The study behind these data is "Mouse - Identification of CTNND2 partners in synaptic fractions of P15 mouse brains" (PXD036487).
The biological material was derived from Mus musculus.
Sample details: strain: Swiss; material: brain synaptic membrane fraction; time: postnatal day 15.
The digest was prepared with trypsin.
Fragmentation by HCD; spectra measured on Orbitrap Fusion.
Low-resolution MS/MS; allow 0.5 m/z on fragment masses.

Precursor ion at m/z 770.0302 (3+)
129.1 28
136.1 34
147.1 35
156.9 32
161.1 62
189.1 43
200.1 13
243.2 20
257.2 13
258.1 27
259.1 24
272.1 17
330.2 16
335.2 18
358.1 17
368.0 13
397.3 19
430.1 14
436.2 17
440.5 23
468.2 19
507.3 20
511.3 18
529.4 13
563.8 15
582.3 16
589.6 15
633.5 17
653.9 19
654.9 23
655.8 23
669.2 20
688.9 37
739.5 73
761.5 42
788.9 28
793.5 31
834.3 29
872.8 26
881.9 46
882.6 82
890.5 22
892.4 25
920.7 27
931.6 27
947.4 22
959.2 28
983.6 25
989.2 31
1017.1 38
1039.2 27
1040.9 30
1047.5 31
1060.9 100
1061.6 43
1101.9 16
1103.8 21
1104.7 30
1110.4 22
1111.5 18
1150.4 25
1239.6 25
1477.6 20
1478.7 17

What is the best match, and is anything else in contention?
TSSGNVWVTHEEMETLATSTK [99%]

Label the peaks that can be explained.
1060.9,y19^2+
739.5,y13^2+
161.1,a2
881.9,y15^2+
189.1,b2
1017.1,y18^2+
688.9,y12^2+
147.1,y1
788.9,y14^2+
129.1,y1-H2O
931.6,y16^2+
258.1,b3-H2O
892.4,b16-H2O^2+
1239.6,y11
1110.4,y10
1103.8,y20^2+
507.3,y5
1477.6,y13
1111.5,y10 isotope
335.2,y3
1478.7,y13 isotope
436.2,y4
430.1,b5-NH3

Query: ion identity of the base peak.
You are looking at y19^2+ at m/z 1060.9, which corresponds to the last 19 residues (SGNVWVTHEEMETLATSTK), charge 2+.

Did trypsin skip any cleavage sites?
It has none.